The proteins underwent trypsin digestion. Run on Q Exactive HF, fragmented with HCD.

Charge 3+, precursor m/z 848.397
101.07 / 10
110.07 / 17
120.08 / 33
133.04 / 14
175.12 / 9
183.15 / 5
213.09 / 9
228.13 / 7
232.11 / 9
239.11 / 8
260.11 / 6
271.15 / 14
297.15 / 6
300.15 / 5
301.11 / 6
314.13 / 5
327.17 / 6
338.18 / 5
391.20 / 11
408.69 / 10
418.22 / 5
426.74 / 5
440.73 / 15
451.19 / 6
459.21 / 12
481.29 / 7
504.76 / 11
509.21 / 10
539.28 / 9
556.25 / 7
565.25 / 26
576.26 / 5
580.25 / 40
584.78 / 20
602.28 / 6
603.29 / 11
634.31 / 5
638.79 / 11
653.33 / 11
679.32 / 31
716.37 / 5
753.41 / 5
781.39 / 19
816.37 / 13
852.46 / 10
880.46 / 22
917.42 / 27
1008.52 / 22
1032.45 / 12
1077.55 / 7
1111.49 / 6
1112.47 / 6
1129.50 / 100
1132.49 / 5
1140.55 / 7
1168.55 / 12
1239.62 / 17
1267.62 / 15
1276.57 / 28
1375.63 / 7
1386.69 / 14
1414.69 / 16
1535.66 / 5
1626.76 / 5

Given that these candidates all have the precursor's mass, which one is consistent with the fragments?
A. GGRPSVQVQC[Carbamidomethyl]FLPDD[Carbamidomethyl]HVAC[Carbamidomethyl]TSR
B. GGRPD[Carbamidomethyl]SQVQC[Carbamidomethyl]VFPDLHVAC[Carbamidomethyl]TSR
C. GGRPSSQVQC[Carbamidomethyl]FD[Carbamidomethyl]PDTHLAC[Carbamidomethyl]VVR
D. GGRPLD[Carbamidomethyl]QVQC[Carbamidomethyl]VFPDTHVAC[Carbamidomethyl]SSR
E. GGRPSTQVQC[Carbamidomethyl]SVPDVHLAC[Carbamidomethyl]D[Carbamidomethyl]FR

(D)
A count of matched b and y ions gives 2 for A, 2 for B, 2 for C, 31 for D and 3 for E.

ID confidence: good
What each peak is:
1129.50 y(10)
580.25 y(5)
120.08 immonium F
679.32 y(6)
1276.57 y(11)
917.42 y(8)
565.25 y(10)++
880.46 b(8)
1008.52 b(9)
584.78 b(10)++
781.39 b(7)
110.07 immonium H
1239.62 a(11)
1414.69 b(12)
440.73 b(8)++
1267.62 b(11)
271.15 b(3)
1386.69 a(12)
133.04 immonium C(cam)
816.37 y(7)
1032.45 y(9)
1168.55 b(10)
459.21 y(8)++
504.76 b(9)++
653.33 b(6)
391.20 b(7)++
638.79 y(11)++
852.46 a(8)
408.69 y(7)++
101.07 immonium Q
509.21 y(4)
232.11 int. C[Carbamidomethyl]V-CO
213.09 int. PD
175.12 y(1)
239.11 int. TH
1140.55 a(10)
1375.63 y(12)
228.13 int. QV
481.29 b(5)
556.25 y(10)-H2O++
451.19 int. PDTH
301.11 int. D[Carbamidomethyl]Q
1112.47 y(10)-NH3
1111.49 y(10)-H2O
260.11 int. C[Carbamidomethyl]V
327.17 b(6)++
634.31 b(11)++
1535.66 y(13)
338.18 int. THV
1626.76 b(14)
314.13 int. PDT
576.26 b(10)-NH3++